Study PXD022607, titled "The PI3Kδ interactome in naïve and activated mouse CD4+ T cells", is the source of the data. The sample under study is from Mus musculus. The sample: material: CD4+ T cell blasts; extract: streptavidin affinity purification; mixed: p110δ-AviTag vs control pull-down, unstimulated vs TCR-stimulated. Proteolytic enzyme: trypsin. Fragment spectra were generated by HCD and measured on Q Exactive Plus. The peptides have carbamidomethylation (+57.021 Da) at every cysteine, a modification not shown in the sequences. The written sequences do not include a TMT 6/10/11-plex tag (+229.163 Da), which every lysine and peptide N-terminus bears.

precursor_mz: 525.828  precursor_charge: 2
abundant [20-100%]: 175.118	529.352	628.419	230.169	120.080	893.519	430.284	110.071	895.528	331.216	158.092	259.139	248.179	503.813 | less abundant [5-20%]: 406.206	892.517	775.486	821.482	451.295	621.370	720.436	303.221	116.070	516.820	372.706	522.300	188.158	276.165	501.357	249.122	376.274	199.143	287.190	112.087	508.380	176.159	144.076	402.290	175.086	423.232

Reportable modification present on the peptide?
No, there is none to report.

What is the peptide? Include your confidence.
TVVVFTR, high, 99%

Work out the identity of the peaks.
112.087: imm R-17, 120.080: imm F, 158.092: y1-17, 175.118: y1, 199.143: internal VV, 230.169: tag ion, 249.122: internal FT, 259.139: y2-17, 276.165: y2, 303.221: a1, 331.216: b1, 402.290: a2, 406.206: y3-17, 423.232: y3, 430.284: b2, 501.357: a3, 516.820: precursor-18^2, 522.300: y4, 529.352: b3, 621.370: y5, 628.419: b4, 720.436: y6, 775.486: b5

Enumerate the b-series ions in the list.
b1, b2, b3, b4 and b5.

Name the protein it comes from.
GTPase IMAP family member 1 (Gimap1, P70224), residues 123 to 129.